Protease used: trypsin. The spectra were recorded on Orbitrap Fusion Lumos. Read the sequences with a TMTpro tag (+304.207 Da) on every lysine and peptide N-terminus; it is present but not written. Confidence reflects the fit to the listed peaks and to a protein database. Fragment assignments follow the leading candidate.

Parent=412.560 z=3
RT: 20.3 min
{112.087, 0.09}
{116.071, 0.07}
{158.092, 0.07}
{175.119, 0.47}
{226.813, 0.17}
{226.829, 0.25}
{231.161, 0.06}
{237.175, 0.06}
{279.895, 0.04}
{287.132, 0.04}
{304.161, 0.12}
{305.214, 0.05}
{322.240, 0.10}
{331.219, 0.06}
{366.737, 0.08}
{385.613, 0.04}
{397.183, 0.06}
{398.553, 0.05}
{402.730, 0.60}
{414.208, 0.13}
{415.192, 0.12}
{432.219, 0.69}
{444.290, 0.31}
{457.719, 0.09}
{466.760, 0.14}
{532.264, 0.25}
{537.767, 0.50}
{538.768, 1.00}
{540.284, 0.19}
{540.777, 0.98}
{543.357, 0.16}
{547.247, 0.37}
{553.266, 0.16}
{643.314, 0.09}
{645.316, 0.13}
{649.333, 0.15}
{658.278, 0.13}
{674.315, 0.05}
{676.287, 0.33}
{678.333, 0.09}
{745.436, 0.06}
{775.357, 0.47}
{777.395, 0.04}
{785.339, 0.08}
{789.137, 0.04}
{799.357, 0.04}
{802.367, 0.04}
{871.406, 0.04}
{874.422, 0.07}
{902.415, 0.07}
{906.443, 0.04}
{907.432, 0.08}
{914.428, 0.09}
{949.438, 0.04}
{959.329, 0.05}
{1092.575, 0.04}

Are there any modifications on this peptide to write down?
No reportable modification.

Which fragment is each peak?
y1 +R: 175.12
y2 +E: 304.16
y3 +Q: 432.22
y4 +D: 547.25
y5 +E: 676.29
y6 +V: 775.36
b1 2+ +R: 231.16
b4 2+ +VED: 402.73
b5 2+ +Q: 466.76
y1-NH3: 158.09
y2-NH3: 287.13
y3-H2O: 414.21
y3-NH3: 415.19
y5-H2O: 658.28
b2-NH3: 543.36
R-NH3 immonium: 112.09
intact tag: 305.21

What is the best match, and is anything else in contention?
RVEDQER
Probability correct: 99%
Alternative assignments: none found